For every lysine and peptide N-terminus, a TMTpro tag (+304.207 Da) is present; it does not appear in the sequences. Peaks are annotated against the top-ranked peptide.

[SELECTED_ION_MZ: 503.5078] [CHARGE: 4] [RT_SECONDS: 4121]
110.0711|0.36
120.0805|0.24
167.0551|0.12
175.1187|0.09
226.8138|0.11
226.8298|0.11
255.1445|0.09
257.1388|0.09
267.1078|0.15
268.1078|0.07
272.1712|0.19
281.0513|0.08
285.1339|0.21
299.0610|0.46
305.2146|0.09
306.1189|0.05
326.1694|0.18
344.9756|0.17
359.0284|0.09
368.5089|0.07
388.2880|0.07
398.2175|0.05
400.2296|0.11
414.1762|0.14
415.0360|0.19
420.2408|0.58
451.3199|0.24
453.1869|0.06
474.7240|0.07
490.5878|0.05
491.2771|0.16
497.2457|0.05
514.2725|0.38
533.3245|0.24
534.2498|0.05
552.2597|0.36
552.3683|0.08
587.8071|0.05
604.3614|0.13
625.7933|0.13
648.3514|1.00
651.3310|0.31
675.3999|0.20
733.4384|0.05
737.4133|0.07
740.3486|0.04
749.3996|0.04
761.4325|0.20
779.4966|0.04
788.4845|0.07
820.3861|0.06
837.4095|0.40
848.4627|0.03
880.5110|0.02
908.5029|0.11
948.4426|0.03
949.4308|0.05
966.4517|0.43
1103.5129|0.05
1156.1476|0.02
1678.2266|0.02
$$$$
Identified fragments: 110.0711 (imm. H) | 120.0805 (imm. F) | 175.1187 (y_1) | 255.1445 (y_2-NH3) | 257.1388 (FH-CO internal) | 267.1078 (HE internal) | 272.1712 (y_2) | 285.1339 (FH internal) | 305.2146 (whole tag) | 326.1694 (y_5++) | 368.5089 (y_8+++) | 398.2175 (IFH internal) | 400.2296 (y_3) | 414.1762 (FHE internal) | 420.2408 (b_1) | 453.1869 (HEW internal) | 474.7240 (y_7-H2O++) | 497.2457 (y_4-NH3) | 514.2725 (y_4) | 533.3245 (b_2) | 552.2597 (y_8++) | 587.8071 (b_7++) | 625.7933 (y_9++) | 648.3514 (b_3) | 651.3310 (y_5) | 733.4384 (a_4) | 761.4325 (b_4) | 820.3861 (y_6-NH3) | 837.4095 (y_6) | 880.5110 (a_5) | 908.5029 (b_5) | 948.4426 (y_7-H2O) | 949.4308 (y_7-NH3) | 966.4517 (y_7) | 1103.5129 (y_8)
Top candidate: DLDIFHEWHNQPR (confidence 99%)
PTMs: only the fixed ones | Elemental formula: C85[13C]7H132N24[15N]2O25 | Monoisotopic mass: 2010.0032 Da | Mass error: -0.6 ppm | Intensity explained: 71% | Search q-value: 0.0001 | Taxon: Bdellovibrio bacteriovorus | Observed mass: 2010.002 Da | Order not fixed by the main ion series: none

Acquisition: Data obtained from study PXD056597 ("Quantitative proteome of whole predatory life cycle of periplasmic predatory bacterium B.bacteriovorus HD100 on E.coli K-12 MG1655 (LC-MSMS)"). The biological source of the sample is Bdellovibrio bacteriovorus HD100. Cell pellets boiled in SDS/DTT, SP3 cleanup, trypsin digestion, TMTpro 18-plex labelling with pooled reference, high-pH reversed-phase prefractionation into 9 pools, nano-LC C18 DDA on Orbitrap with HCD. The sample: strain: HD100 and K-12 MG1655; material: cell pellet; genotype: wild type; medium: Ca/HEPES buffer. Protein digestion was performed with trypsin. Instrument used: Orbitrap Fusion Lumos.